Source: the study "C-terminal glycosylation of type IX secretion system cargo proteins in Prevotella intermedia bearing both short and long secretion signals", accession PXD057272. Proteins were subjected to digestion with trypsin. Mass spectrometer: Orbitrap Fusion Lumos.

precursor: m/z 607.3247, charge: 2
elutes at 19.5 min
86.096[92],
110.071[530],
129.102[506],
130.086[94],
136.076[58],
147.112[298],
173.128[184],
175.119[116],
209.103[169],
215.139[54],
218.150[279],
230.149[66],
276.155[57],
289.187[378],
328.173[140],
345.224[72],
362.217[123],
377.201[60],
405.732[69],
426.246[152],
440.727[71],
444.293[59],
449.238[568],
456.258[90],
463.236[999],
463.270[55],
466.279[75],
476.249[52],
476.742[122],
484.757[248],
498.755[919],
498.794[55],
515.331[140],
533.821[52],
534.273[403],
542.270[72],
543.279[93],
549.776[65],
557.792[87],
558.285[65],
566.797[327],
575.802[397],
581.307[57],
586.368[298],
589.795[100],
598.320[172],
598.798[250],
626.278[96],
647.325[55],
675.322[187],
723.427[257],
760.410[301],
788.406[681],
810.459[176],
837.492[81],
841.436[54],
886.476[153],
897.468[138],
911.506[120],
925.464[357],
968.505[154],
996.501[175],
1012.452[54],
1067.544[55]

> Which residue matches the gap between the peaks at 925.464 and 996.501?
A gap of 71.037 fits alanine (A), residue mass 71.037.

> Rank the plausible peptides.
GNRPSYIHAAK, probability 0.99

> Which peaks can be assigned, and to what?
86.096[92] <Imm-L/I>,
110.071[530] <Imm-H>,
129.102[506] <y1-H2O>,
130.086[94] <y1-NH3>,
136.076[58] <Imm-Y>,
147.112[298] <y1>,
173.128[184] <?>,
175.119[116] <?>,
209.103[169] <internal-HA>,
215.139[54] <?>,
218.150[279] <y2>,
230.149[66] <?>,
276.155[57] <?>,
289.187[378] <y3>,
328.173[140] <b3>,
345.224[72] <?>,
362.217[123] <?>,
377.201[60] <?>,
405.732[69] <?>,
426.246[152] <y4>,
440.727[71] <?>,
444.293[59] <?>,
449.238[568] <?>,
456.258[90] <?>,
463.236[999] <b8^2+>,
463.270[55] <?>,
466.279[75] <?>,
476.249[52] <?>,
476.742[122] <?>,
484.757[248] <?>,
498.755[919] <b9^2+>,
498.794[55] <?>,
515.331[140] <?>,
533.821[52] <?>,
534.273[403] <b10^2+>,
542.270[72] <?>,
543.279[93] <?>,
549.776[65] <?>,
557.792[87] <?>,
558.285[65] <?>,
566.797[327] <?>,
575.802[397] <?>,
581.307[57] <?>,
586.368[298] <?>,
589.795[100] <?>,
598.320[172] <precursor-H2O^2+>,
598.798[250] <?>,
626.278[96] <?>,
647.325[55] <a6>,
675.322[187] <b6>,
723.427[257] <?>,
760.410[301] <a7>,
788.406[681] <b7>,
810.459[176] <?>,
837.492[81] <?>,
841.436[54] <?>,
886.476[153] <y8>,
897.468[138] <a8>,
911.506[120] <?>,
925.464[357] <b8>,
968.505[154] <a9>,
996.501[175] <b9>,
1012.452[54] <?>,
1067.544[55] <b10>

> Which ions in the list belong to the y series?
y1, y2, y3, y4 and y8.

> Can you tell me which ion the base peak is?
m/z 463.236 represents b8^2+, namely the first 8 residues (GNRPSYIH), charge 2+.

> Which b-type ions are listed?
b3, b6, b7, b8, b9 and b10.